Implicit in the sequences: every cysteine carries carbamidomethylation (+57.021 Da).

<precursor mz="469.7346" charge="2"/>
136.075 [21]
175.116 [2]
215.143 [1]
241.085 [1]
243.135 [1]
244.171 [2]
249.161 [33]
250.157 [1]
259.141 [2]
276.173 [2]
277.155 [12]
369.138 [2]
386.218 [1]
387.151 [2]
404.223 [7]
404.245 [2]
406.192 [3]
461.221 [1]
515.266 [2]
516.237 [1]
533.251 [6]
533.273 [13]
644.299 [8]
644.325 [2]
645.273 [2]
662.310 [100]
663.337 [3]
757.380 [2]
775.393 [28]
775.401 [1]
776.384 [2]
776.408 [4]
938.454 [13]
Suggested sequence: YLEEQTR (very high, 99%)
Matched intensity: 90%
Cleavages seen: 5 of 6
Order taken from the database: Q5-T6
What each peak is: 136.08 is imm. Y, 175.12 is y1, 243.14 is LE internal, 249.16 is a2, 259.14 is b2-H2O, 277.16 is b2, 369.14 is EEQ-H2O internal, 386.22 is y3-H2O, 387.15 is EEQ internal, 404.22 is y3, 406.19 is b3, 461.22 is p-NH3 2+, 515.27 is y4-H2O, 516.24 is y4-NH3, 533.27 is y4, 644.30 is y5-H2O, 645.27 is y5-NH3, 662.31 is y5, 757.38 is y6-H2O, 775.39 is y6, 938.45 is p

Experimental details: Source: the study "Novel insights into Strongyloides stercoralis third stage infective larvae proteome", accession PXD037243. Derived from Strongyloides stercoralis. For digestion, trypsin was used. The spectra were recorded on TripleTOF 5600.